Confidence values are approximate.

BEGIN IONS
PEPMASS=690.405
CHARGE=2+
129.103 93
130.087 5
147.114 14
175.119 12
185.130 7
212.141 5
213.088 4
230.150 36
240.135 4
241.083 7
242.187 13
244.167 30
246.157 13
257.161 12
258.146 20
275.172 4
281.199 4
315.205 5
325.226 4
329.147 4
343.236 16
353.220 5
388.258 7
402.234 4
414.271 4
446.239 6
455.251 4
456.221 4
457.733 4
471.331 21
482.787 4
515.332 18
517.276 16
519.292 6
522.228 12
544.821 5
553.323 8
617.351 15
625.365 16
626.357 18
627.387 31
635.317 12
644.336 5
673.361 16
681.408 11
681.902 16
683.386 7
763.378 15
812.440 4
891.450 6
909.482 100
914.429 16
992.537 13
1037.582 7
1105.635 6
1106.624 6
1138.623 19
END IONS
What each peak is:
y1 +K	147.114
y2 +Q	275.172
y3 +L	388.258
y6 +TGH	683.386
y7 +E	812.440
y8 +P	909.482
y8++	455.251
y9 +K	1037.582
y9++	519.292
y10 +T	1138.623
y11++ +L	626.357
b2 +KL	242.187
b3 +T	343.236
b4 +K	471.331
b10	1105.635
b10++	553.323
b11++ +Q	617.351
y1-H2O	129.103
y1-NH3	130.087
y2-H2O	257.161
y2-NH3	258.146
y8-H2O++	446.239
b3-H2O	325.226
p-H2O++	681.408
p-NH3++	681.902
int. TK-H2O	212.141
int. TK	230.150
int. PETGHL	635.317
Rank 1: KLTKPETGHLQK (confidence 99%)
Elemental formula: C61H106N18O18 | Calculated monoisotopic mass: 1378.7932 Da | Neutral mass: 1378.795 Da | Residues whose order the peaks leave open: T7-H9

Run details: The sample was sourced from Arabidopsis thaliana. Sample details: strain: Col-0; genotype: wild type; material: seedlings (cotyledons); treatment: none (no lincomycin); time: 6 days after sowing; extract: soluble protein fraction. Digestion was done with trypsin. Spectrometer: Q Exactive.